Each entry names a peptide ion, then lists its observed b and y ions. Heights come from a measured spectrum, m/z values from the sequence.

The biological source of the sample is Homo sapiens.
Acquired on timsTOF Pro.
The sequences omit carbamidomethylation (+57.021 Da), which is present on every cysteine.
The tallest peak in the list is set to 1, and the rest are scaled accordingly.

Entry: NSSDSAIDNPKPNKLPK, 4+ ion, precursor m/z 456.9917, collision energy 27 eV
244.166,0.382 <y2>
289.114,0.624 <b3>
357.250,0.348 <y3>
404.141,0.309 <b4>
461.298,0.522 <y8++>
575.833,0.551 <y10++>
632.375,0.472 <y11++>
667.893,0.405 <y12++>
696.440,1.000 <y6>
711.409,0.522 <y13++>
824.535,0.146 <y7>
921.588,0.281 <y8>

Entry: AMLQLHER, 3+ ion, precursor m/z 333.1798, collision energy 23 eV
304.162,0.485 <y2>
316.169,0.929 <b3>
441.220,1.000 <y3>
554.305,0.505 <y4>
682.363,0.646 <y5>
795.447,0.626 <y6>
823.413,0.535 <b7>

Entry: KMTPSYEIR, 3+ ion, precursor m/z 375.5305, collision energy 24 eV
260.143,0.229 <b2>
288.203,0.211 <y2>
361.190,0.346 <b3>
382.701,0.343 <y6++>
417.246,1.000 <y3>
419.194,0.200 <b7++>
545.275,0.289 <b5>
580.309,0.389 <y4>
667.341,0.221 <y5>
708.339,0.157 <b6>

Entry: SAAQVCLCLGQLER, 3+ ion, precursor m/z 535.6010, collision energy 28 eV
230.114,0.292 <b3>
304.162,0.344 <y2>
358.172,0.318 <b4>
417.246,0.210 <y3>
438.224,0.341 <y7++>
457.241,0.663 <b5>
545.304,0.892 <y4>
602.326,1.000 <y5>
617.271,0.408 <b6>
715.410,0.506 <y6>
730.355,0.416 <b7>
875.440,0.086 <y7>
890.386,0.198 <b8>
988.524,0.206 <y8>

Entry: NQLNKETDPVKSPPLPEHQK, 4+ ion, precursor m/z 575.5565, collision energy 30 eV
275.171,0.582 <y2>
319.666,1.000 <y5++>
356.193,0.815 <b3>
412.230,0.695 <y3>
473.261,0.702 <y8++>
516.777,0.589 <y9++>
541.273,0.695 <y4>
598.331,0.667 <b5>
634.336,0.603 <b11++>
638.326,0.773 <y5>
677.852,0.794 <b12++>
726.378,0.503 <b13++>
736.399,0.674 <y13++>
751.410,0.397 <y6>
831.446,0.454 <b15++>
848.462,0.362 <y7>
943.448,0.454 <b8>
945.515,0.496 <y8>
1032.547,0.390 <y9>
1040.501,0.390 <b9>
1139.569,0.411 <b10>

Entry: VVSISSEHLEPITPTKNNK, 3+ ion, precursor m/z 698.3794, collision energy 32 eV
375.199,0.349 <y3>
399.260,0.434 <b4>
401.725,0.450 <y7++>
458.267,0.344 <y8++>
506.793,0.349 <y9++>
541.280,0.376 <b10++>
571.314,0.317 <y10++>
696.872,0.455 <b13++>
701.394,0.502 <y6>
760.907,0.434 <y13++>
802.442,0.577 <y7>
847.939,0.418 <y15++>
904.481,0.386 <y16++>
947.997,1.000 <y17++>
952.510,0.333 <b9>
997.531,0.434 <y18++>
1012.579,0.413 <y9>
1141.621,0.058 <y10>
1178.605,0.270 <b11>
1254.705,0.228 <y11>

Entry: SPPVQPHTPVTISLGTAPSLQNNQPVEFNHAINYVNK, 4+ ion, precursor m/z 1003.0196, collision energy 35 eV
360.224,0.275 <y3>
381.213,0.288 <b4>
422.719,0.182 <b8++>
471.246,0.243 <b9++>
479.759,0.307 <y8++>
509.272,0.291 <b5>
520.780,0.339 <b10++>
523.287,0.096 <y4>
571.304,0.236 <b11++>
627.846,0.329 <b12++>
637.330,0.230 <y5>
671.362,0.294 <b13++>
674.836,0.061 <y11++>
724.370,0.326 <y12++>
727.904,0.307 <b14++>
743.383,0.224 <b7>
750.414,0.217 <y6>
756.414,0.409 <b15++>
806.938,0.326 <b16++>
821.452,0.125 <y7>
842.457,1.000 <b17++>
844.431,0.112 <b8>
893.947,0.061 <y15++>
950.969,0.610 <y16++>
958.510,0.217 <y8>
991.041,0.345 <b20++>
1014.998,0.271 <y17++>
1040.552,0.137 <b10>
1071.540,0.303 <y18++>
1072.553,0.211 <y9>
1141.600,0.236 <b11>
1163.582,0.565 <y20++>
1199.101,0.224 <y21++>
1219.622,0.198 <y10>
1233.143,0.131 <b24++>
1249.625,0.150 <y22++>
1254.684,0.284 <b12>
1278.135,0.188 <y23++>
1348.664,0.323 <y11>
1378.194,0.188 <y25++>

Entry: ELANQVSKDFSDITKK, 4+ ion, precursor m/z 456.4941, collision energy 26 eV
275.208,0.966 <y2>
346.203,0.593 <y6++>
489.340,0.424 <y4>
541.298,1.000 <y9++>
584.814,0.746 <y10++>
604.366,0.585 <y5>
610.301,0.678 <b11++>
691.398,0.754 <y6>
698.378,0.924 <y12++>
755.399,0.949 <y13++>
838.467,0.517 <y7>
953.494,0.424 <y8>

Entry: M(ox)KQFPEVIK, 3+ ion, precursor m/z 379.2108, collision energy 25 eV
276.136,0.855 <b4++>
359.265,0.557 <y3>
404.196,0.577 <b3>
488.308,0.619 <y4>
551.265,0.649 <b4>
585.361,1.000 <y5>

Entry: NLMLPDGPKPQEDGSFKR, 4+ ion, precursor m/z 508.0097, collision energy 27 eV
303.214,0.461 <y2>
359.175,0.482 <b3>
532.262,0.468 <y9++>
532.284,0.823 <b10++>
537.314,0.142 <y4>
594.336,1.000 <y5>
644.836,0.582 <y11++>
673.347,0.582 <y12++>
709.363,0.496 <y6>
730.860,0.851 <y13++>
779.386,0.390 <y14++>
838.405,0.709 <y7>
838.413,0.305 <b8>
966.464,0.333 <y8>
1063.517,0.298 <y9>
1063.560,0.298 <b10>
1345.686,0.156 <y12>

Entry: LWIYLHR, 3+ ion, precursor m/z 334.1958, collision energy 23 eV
300.171,0.636 <b2>
312.178,0.447 <y2>
425.262,1.000 <y3>
444.248,0.917 <y6++>
588.325,0.689 <y4>
701.409,0.545 <y5>

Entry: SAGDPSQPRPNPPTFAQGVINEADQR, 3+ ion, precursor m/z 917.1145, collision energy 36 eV
303.178,0.391 <y2>
331.125,0.384 <b4>
418.204,0.708 <y3>
423.209,0.940 <y7++>
428.178,0.550 <b5>
489.242,0.331 <y4>
515.210,0.292 <b6>
554.263,0.603 <b11++>
565.283,0.623 <y10++>
600.802,0.430 <y11++>
602.789,0.695 <b12++>
618.284,0.477 <y5>
643.268,0.450 <b7>
674.336,0.397 <y12++>
701.839,0.682 <b14++>
732.327,0.841 <y6>
775.373,0.695 <b15++>
810.892,1.000 <b16++>
821.913,0.324 <y15++>
845.411,0.417 <y7>
874.921,0.868 <b17++>
896.422,0.159 <b9>
903.432,0.550 <b18++>
927.461,0.199 <y17++>
944.480,0.623 <y8>
952.966,0.537 <b19++>
1001.501,0.464 <y9>
1009.508,0.397 <b20++>
1054.038,0.742 <y19++>
1107.518,0.073 <b11>
1129.560,0.252 <y10>
1131.051,0.497 <b22++>
1166.569,0.305 <b23++>
1200.597,0.543 <y11>
1210.109,0.457 <y22++>
1296.134,0.470 <y24++>
1347.665,0.523 <y12>
1448.713,0.132 <y13>
1549.739,0.179 <b15>